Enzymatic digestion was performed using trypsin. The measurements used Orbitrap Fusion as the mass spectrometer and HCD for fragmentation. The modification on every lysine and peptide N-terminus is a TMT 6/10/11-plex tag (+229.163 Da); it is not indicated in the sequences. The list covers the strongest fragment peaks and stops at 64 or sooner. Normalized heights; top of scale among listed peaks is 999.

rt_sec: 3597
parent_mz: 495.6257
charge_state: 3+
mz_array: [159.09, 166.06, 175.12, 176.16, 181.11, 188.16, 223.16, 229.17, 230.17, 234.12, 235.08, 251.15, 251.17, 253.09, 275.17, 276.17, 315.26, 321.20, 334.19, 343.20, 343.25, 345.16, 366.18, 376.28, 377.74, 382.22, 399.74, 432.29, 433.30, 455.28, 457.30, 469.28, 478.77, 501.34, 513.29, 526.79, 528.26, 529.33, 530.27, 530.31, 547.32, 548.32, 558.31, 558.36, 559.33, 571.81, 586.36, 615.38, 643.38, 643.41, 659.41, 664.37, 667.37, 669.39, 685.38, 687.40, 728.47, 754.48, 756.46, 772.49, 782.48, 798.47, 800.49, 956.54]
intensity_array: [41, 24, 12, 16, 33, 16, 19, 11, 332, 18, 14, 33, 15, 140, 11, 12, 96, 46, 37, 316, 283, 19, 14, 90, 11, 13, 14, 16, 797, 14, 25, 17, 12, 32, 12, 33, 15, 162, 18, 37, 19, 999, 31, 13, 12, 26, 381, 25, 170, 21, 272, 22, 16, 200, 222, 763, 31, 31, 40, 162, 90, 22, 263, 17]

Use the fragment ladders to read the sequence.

With m/z 495.6257 and charge 3+, the precursor has a neutral mass of 1483.855 Da.

Start at 19.018 (water plus a proton) and follow the y series from the C-terminus:
y1 376.28: +357.26 = K(+229.16)
y2 433.30: +57.02 = G
y3 548.32: +115.02 = D
y4 685.38: +137.06 = H
y5 798.47: +113.09 = L/I
y7 956.54: +158.07 = a gap that could be A + S, or G + T
Delta mass, final y ion to intact peptide (MH+): 528.32 = a gap that could be L/I + W, after taking off the terminal +229.16

We read the b series from the N-terminus, starting from a proton (1.007):
b1 343.25: +342.24 = L/I with the terminal +229.16
b2 529.33: +186.08 = W
b3 586.36: +57.03 = G
b4 687.40: +101.04 = T
b5 800.49: +113.09 = L/I

It matches LWGTLHDGK, which is 1483.855 Da by calculation. The ladders do not distinguish L from I.

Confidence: very high, 99%
Explained peaks:
* 376.28 = y1
* 433.30 = y2
* 548.32 = y3
* 685.38 = y4
* 343.20 = y4(2+)
* 798.47 = y5
* 399.74 = y5(2+)
* 956.54 = y7
* 478.77 = y7(2+)
* 571.81 = y8(2+)
* 343.25 = b1
* 529.33 = b2
* 586.36 = b3
* 687.40 = b4
* 800.49 = b5
* 469.28 = b6(2+)
* 526.79 = b7(2+)
* 530.31 = y3-H2O
* 667.37 = y4-H2O
* 334.19 = y4-H2O(2+)
* 669.39 = b4-H2O
* 782.48 = b5-H2O
* 315.26 = a1
* 501.34 = a2
* 558.36 = a3
* 659.41 = a4
* 772.49 = a5
* 223.16 = internal LH-CO
* 251.15 = internal LH
* 253.09 = internal HD
* 345.16 = internal WGT
* 366.18 = internal LHD
* 159.09 = imm. W
* 230.17 = cleaved tag